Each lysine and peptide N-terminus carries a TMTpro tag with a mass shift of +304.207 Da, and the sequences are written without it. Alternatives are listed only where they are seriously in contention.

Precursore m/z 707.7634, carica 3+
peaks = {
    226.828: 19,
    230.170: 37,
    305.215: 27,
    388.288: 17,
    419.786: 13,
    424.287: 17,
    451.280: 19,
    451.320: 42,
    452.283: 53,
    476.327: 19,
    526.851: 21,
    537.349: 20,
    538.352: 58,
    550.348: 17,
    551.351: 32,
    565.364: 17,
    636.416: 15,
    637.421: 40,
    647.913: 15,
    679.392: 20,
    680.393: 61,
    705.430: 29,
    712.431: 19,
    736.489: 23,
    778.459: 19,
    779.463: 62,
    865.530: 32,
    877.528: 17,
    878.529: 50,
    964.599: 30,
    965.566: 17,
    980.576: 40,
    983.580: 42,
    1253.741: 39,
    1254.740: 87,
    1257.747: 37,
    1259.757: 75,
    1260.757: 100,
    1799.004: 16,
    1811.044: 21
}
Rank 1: KTITLEDFNK
Confidence: good, 90%
Elemental formula: C78[13C]21H164N16[15N]6O27 | Calculated monoisotopic mass: 2120.2663 Da | Mass error: +1.0 ppm | Share of listed intensity explained: 15% | Bonds covered: 7 of 9 | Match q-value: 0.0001 | Species: Bdellovibrio bacteriovorus | Precursor neutral mass: 2120.268 Da
Ions assigned: 305.215 -> tag ion | 419.786 -> b2++ | 451.320 -> y1 | 476.327 -> b3++ | 526.851 -> b4++ | 565.364 -> y2 | 647.913 -> b6++ | 705.430 -> b7++ | 712.431 -> y3
Probable co-eluting peptide: FVEVVSK/2 at m/z 708.44, with 538.352 -> y2 | 551.351 -> b2 | 637.421 -> y3 | 680.393 -> b3 | 736.489 -> y4 | 779.463 -> b4 | 865.530 -> y5 | 878.529 -> b5 | 964.599 -> y6 | 965.566 -> b6

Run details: Biological source: Bdellovibrio bacteriovorus HD100. Sample conditions: strain: HD100 and K-12 MG1655; material: cell pellet; genotype: wild type; medium: Ca/HEPES buffer. The sample was digested using trypsin. The instrument was Orbitrap Fusion Lumos.